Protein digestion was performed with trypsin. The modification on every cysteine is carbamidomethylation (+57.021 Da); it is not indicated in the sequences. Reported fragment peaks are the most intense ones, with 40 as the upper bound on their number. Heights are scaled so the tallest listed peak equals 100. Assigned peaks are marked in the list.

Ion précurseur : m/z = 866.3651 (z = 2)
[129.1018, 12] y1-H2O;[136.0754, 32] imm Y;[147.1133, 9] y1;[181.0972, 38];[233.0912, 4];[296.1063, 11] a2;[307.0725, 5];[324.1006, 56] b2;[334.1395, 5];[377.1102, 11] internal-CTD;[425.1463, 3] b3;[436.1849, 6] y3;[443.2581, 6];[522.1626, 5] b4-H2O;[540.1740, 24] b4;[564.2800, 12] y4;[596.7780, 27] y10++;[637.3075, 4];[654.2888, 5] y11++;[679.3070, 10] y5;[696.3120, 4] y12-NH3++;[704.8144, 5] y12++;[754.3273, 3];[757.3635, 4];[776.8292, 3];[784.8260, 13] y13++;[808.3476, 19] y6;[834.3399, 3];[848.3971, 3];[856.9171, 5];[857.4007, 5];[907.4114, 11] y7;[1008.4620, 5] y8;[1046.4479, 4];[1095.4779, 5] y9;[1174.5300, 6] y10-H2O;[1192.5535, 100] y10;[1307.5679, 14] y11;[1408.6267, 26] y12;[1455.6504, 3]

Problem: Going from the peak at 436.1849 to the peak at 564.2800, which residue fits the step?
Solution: The distance between the peaks is 128.0951, which fits the residue mass of lysine (K), 128.0950.

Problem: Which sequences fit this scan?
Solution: YCTDPSTVEDKCEK (99%)

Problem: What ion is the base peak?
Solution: At m/z 1192.5535 the ion is y10, which denotes the last 10 residues (PSTVEDKCEK), charge 1+.

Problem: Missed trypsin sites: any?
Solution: Yes, 1: after K11.

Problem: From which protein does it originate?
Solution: Isoform Alpha of Pancreatic secretory granule membrane major glycoprotein GP2 (GP2, P55259-3, Homo sapiens), residues 176 to 189.